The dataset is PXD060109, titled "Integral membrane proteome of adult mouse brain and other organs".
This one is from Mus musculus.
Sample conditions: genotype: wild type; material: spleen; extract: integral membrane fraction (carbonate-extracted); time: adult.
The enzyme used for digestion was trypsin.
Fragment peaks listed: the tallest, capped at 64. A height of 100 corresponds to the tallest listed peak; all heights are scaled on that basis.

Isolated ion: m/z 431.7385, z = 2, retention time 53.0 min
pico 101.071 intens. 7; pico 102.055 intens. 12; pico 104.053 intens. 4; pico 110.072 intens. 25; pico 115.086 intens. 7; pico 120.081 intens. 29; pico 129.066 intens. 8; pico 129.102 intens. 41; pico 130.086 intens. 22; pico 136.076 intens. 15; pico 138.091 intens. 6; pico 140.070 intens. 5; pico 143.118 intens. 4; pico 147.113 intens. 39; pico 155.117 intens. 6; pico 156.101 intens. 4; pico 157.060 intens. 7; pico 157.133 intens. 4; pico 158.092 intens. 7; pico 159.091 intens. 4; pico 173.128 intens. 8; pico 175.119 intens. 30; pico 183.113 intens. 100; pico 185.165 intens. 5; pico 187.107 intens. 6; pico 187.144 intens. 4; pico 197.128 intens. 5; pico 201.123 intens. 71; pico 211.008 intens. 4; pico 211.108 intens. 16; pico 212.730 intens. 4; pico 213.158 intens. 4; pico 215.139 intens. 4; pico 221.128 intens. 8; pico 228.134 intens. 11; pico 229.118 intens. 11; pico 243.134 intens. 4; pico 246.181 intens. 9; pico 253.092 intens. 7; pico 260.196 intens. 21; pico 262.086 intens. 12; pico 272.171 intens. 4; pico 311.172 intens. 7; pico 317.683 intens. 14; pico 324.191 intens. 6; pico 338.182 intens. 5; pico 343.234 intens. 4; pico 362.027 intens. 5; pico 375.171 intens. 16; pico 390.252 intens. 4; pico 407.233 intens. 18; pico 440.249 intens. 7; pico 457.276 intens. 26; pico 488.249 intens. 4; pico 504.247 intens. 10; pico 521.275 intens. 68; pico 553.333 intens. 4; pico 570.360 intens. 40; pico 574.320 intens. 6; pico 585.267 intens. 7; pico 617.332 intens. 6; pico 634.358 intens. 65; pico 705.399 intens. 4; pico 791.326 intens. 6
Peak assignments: 147.11: y1; 260.20: y2; 407.23: y3; 521.28: y4; 634.36: y5; 317.68: y5²⁺; 229.12: b2; 129.10: y1-H2O; 130.09: y1-NH3; 343.23: y3-CH4SO; 457.28: y4-CH4SO; 504.25: y4-NH3; 570.36: y5-CH4SO; 617.33: y5-NH3; 211.11: b2-H2O; 324.19: b3-H2O; 585.27: b5-H2O; 102.06: a1; 201.12: a2; 185.17: internal VL-CO; 213.16: internal VL; 228.13: internal LN; 262.09: internal NM(ox); 375.17: internal LNM(ox); 104.05: immonium M
Peptide: EVLNM(ox)LK (very strong)
Elemental formula: C37H67N9O12S | Intensity explained: 59% | Bond coverage: 5 of 6 | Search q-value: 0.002 | Source protein: Golgi apparatus protein 1 (Glg1, Q61543) | Neutral mass: 861.462 Da | Order taken from the database: E1-V2